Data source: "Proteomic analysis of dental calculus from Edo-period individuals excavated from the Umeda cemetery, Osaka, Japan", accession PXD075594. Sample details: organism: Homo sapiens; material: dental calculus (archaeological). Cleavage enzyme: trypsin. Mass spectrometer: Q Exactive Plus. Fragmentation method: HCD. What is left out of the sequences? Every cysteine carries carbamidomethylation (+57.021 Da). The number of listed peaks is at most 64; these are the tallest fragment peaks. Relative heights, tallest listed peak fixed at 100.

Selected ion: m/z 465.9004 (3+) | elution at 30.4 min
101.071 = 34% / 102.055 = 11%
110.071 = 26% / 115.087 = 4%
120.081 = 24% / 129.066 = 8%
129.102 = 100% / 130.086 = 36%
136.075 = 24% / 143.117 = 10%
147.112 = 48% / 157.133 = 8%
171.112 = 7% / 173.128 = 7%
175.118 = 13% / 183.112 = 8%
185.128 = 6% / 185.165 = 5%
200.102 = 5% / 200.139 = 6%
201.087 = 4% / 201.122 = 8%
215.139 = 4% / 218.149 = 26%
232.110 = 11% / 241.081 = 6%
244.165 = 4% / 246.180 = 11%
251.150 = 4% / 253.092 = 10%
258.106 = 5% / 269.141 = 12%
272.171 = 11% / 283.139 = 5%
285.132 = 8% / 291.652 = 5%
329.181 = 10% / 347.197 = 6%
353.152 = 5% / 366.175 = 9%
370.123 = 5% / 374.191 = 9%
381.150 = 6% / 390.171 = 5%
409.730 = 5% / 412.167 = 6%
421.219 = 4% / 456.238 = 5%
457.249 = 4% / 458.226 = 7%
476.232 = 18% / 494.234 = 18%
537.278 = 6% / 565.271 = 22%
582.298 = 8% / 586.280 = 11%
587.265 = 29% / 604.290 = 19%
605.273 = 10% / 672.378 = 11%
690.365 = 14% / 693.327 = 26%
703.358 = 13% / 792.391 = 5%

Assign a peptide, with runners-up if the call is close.
GADHLAQVQEEAK (0.99)

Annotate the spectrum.
a2 (101.071) | E immonium (102.055) | H immonium (110.071) | b2 (129.066) | y1-H2O (129.102) | y1-NH3 (130.086) | y1 (147.112) | int LA-CO (157.133) | int LA (185.128) | int AQ (200.102) | y2-H2O (200.139) | int EA (201.087) | y2-NH3 (201.122) | y2 (218.149) | int HL (251.150) | int DH (253.092) | int QE (258.106) | b6++ (283.139) | y3-H2O (329.181) | a4 (353.152) | int DHL (366.175) | b4 (381.150) | y4-H2O (458.226) | y4 (476.232) | b5 (494.234) | a6 (537.278) | b6 (565.271) | y5-H2O (586.280) | y5-NH3 (587.265) | y5 (604.290) | b7 (693.327) | y6 (703.358) | b8 (792.391)

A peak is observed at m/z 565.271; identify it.
Identity of m/z 565.271: b6 - the first 6 residues (GADHLA), charge 1+.

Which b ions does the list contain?
b2, b4, b5, b6, b7 and b8.

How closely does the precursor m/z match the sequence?
Referenced to the computed m/z of 465.9003, the error is +0.3 ppm.

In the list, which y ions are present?
y1, y2, y4, y5 and y6.